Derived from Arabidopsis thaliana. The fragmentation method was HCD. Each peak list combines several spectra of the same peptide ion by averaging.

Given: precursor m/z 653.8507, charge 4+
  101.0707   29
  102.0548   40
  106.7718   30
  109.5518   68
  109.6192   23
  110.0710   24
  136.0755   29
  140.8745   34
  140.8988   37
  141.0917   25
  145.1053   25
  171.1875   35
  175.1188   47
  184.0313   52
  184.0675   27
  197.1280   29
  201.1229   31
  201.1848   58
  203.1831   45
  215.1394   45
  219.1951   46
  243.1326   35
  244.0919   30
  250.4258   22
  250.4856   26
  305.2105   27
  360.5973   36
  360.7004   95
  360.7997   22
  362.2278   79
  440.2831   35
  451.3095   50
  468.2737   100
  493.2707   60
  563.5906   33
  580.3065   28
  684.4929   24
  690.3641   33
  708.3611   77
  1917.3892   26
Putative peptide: [iTRAQ8plex]-GMSQLELEDQVQDDLK[iTRAQ8plex]R - 90%
Modifications: an iTRAQ 8-plex tag on the N-terminus and an iTRAQ 8-plex tag on K16; Theoretical neutral mass: 2611.3737 Da; Backbone bonds with an ion: 5 of 16; Stretches of unproven order: L5-K16
Peak labels: immonium Q 101.0707, immonium E 102.0548, y1 175.1188, cleaved tag 305.2105, b1 362.2278, b2 493.2707, b3 580.3065, b4-H2O 690.3641, b4 708.3611